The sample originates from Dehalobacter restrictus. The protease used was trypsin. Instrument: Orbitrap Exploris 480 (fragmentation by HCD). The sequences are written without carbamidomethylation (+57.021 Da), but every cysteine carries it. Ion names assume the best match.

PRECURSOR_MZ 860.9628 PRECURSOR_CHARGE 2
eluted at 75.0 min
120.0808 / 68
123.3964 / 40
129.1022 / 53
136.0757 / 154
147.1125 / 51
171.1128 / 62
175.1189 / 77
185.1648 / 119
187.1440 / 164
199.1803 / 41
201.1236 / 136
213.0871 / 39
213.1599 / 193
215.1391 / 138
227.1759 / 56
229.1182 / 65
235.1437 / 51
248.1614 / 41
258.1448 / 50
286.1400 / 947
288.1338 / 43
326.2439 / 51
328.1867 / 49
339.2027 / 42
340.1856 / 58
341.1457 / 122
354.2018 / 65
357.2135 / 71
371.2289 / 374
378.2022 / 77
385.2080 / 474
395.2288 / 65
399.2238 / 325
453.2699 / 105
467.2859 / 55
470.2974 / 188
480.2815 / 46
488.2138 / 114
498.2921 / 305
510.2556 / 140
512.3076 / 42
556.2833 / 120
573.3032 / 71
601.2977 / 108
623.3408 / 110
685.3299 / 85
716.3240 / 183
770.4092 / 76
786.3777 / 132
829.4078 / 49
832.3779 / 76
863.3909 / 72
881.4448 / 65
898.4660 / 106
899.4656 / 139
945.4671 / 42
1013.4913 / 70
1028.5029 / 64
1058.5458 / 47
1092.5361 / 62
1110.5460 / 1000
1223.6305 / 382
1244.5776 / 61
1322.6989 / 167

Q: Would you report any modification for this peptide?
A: No modifications to list.

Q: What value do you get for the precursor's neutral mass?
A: Taking the proton mass 1.00728 off the m/z and then multiplying by 2 gives 1719.911 Da.

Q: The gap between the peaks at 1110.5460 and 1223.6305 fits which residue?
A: The peaks are 113.0845 apart, matching leucine or isoleucine (L/I) with residue mass 113.0841.

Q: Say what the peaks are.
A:
147.1125,y1 +K
248.1614,y2 +T
395.2288,y3 +F
510.2556,y4 +D
623.3408,y5 +L
770.4092,y6 +F
898.4660,y7 +Q
1013.4913,y8 +D
1110.5460,y9 +P
1223.6305,y10 +L
1322.6989,y11 +V
171.1128,b2 +IG
286.1400,b3 +D
399.2238,b4 +I
498.2921,b5 +V
129.1022,y1-18
378.2022,y3-17
881.4448,y7-17
1092.5361,y9-18
480.2815,b5-18
258.1448,a3
371.2289,a4
470.2974,a5
185.1648,internal-IV-28
201.1236,internal-DI-28
213.0871,internal-PD
213.1599,internal-IV
229.1182,internal-DI
326.2439,internal-IVL
328.1867,internal-DIV
341.1457,internal-PDQ
385.2080,internal-GDIV
488.2138,internal-PDQF
601.2977,internal-PDQFL
716.3240,internal-PDQFLD
120.0808,imm F

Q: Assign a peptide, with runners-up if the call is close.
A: IGDIVLPDQFLDFTK
Confidence in the match: 0.99
Apparently also in the isolation window: TLYVGNLPWSTTSEELTEYFAR [z=3] - y1 175.1189, b2 215.1391, y5 685.3299, y6 786.3777, y7 899.4656, y8 1028.5029, y10 1244.5776